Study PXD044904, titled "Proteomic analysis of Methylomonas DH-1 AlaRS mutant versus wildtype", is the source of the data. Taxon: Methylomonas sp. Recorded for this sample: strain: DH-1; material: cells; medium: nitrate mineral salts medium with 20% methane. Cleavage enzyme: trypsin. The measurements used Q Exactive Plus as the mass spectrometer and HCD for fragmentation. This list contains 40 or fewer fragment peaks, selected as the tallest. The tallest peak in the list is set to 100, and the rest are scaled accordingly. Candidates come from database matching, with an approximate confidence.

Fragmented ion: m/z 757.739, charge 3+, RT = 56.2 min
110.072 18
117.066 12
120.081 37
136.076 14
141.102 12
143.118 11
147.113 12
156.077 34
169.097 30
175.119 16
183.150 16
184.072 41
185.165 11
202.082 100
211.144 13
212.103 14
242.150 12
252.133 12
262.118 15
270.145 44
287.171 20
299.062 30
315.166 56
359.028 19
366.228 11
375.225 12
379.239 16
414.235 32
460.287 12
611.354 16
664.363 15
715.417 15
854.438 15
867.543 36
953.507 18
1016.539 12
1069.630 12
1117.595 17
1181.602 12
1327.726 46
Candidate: (cam)-SGLVFNPATPLTYLEHVLDK
P(correct): 0.40
Interpreted peaks: imm(H) at 110.072, a1 at 117.066, imm(F) at 120.081, imm(Y) at 136.076, int(PA-28) at 141.102, y1 at 147.113, int(PA) at 169.097, int(PL-28) at 183.150, b2-18 at 184.072, b2 at 202.082, int(PL) at 211.144, int(NP) at 212.103, int(PAT-18) at 252.133, int(FN) at 262.118, int(PAT) at 270.145, a3 at 287.171, b3 at 315.166, y3 at 375.225, b4 at 414.235, y5 at 611.354, y11^2 at 664.363, y8 at 1016.539, y9 at 1117.595, y11 at 1327.726